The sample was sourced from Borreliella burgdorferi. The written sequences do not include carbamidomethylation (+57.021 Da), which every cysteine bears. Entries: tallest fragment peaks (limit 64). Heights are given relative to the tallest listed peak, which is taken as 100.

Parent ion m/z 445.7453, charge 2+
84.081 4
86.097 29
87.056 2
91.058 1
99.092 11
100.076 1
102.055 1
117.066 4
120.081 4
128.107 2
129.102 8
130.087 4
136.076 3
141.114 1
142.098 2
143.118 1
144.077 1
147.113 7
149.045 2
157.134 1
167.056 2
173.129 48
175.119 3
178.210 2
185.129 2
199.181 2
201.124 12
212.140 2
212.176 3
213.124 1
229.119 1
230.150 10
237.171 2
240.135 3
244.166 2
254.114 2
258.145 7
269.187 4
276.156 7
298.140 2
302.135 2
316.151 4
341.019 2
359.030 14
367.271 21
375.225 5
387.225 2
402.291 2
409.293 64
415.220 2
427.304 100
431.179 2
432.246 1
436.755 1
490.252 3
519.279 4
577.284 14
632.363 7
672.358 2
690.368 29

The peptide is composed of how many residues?
8 amino acid residues.

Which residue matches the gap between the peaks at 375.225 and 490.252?
A gap of 115.027 fits asparagine (N) with deamidation, residue mass 115.027.

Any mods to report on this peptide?
Yes, modified as follows: deamidation on N5 and deamidation on N6.

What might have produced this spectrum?
SISLN[Deamidated]N[Deamidated]IK
Confidence: high, 95%

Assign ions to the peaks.
173.129 a2, 86.097 imm. L/I, 690.368 y6, 201.124 b2, 129.102 y1-H2O, 147.113 y1, 375.225 y3, 316.151 SLN[Deamidated] internal, 84.081 imm. K-NH3, 130.087 y1-NH3, 490.252 y4, 431.179 SLN[Deamidated]N[Deamidated] internal, 298.140 SLN[Deamidated]-H2O internal, 672.358 y6-H2O

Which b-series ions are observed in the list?
b2.

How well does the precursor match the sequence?
Calculated m/z: 445.7451; error: +0.4 ppm.

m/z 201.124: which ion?
The peak at m/z 201.124 comes from b2, that is, the first 2 residues (SI), charge 1+.